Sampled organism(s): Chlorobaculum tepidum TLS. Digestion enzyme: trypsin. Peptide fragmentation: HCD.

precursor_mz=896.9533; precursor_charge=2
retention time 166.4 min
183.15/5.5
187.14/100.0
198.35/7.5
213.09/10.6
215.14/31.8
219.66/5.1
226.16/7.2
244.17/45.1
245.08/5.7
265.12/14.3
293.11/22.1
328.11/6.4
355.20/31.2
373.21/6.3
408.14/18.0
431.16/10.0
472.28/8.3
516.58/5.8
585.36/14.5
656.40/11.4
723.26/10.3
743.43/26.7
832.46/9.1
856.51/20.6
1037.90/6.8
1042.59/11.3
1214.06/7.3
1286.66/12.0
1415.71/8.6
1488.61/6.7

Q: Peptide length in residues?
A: The peptide has 15 residues.

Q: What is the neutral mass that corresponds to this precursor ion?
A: In daltons, 1791.892, from (m/z − 1.00728) × 2.

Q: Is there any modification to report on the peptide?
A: Negative.

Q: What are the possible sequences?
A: TIYEDEWLSALVEPK
Reliability: confident, 99%

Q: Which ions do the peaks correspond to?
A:
a2: 187.14
b2: 215.14
y2-H2O: 226.16
y2: 244.17
int ED: 245.08
int YE-CO: 265.12
int YE: 293.11
y3-H2O: 355.20
y3: 373.21
int YED: 408.14
int DEW: 431.16
y4: 472.28
y5: 585.36
y6: 656.40
y7: 743.43
y8: 856.51
y9: 1042.59
y11: 1286.66
y12: 1415.71

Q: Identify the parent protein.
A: Ribosomal protein L11 methyltransferase (prmA, Q8KG70), residues 274 to 288.